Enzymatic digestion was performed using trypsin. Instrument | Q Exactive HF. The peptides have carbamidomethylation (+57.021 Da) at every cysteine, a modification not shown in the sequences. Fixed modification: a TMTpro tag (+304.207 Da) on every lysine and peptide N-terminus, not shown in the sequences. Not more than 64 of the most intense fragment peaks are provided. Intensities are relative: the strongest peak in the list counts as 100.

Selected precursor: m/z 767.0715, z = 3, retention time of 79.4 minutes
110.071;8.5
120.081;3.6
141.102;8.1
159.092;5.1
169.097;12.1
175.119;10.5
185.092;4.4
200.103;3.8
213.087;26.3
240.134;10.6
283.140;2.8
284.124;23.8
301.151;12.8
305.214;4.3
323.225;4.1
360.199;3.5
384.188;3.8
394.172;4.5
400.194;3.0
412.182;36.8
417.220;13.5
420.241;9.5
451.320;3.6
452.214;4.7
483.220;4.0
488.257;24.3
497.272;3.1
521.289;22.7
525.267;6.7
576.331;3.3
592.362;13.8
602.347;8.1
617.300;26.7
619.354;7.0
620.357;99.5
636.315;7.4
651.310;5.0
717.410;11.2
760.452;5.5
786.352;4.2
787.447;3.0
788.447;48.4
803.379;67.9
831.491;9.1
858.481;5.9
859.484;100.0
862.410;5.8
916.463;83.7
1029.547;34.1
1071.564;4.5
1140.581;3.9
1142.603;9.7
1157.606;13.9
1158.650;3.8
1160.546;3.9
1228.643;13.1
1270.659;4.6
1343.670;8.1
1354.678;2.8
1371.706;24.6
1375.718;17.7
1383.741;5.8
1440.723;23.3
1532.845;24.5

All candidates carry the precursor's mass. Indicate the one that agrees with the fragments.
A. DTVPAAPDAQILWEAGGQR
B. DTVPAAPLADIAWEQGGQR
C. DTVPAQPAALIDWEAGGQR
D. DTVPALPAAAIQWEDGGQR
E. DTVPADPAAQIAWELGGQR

A, which is DTVPAAPDAQILWEAGGQR.

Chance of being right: 0.99
Annotated peaks: 141.102 [int(PA-28)] | 159.092 [W immonium] | 169.097 [int(PA)] | 175.119 [y1] | 185.092 [int(PD-28)] | 200.103 [int(AQ)] | 213.087 [int(PD)] | 240.134 [int(PAA)] | 284.124 [int(APD)] | 305.214 [intact tag] | 360.199 [y3] | 400.194 [y4-17] | 412.182 [int(PDAQ)] | 417.220 [y4] | 420.241 [b1] | 452.214 [int(PAAPD)] | 488.257 [y5] | 521.289 [b2] | 525.267 [int(PDAQI)] | 592.362 [a3] | 602.347 [b3-18] | 617.300 [y6] | 620.357 [b3] | 717.410 [b4] | 760.452 [a5] | 786.352 [y7-17] | 788.447 [b5] | 803.379 [y7] | 831.491 [a6] | 859.484 [b6] | 916.463 [y8] | 1029.547 [y9] | 1071.564 [b8] | 1140.581 [y10-17] | 1142.603 [b9] | 1157.606 [y10] | 1228.643 [y11] | 1270.659 [b10] | 1343.670 [y12] | 1383.741 [b11] | 1440.723 [y13]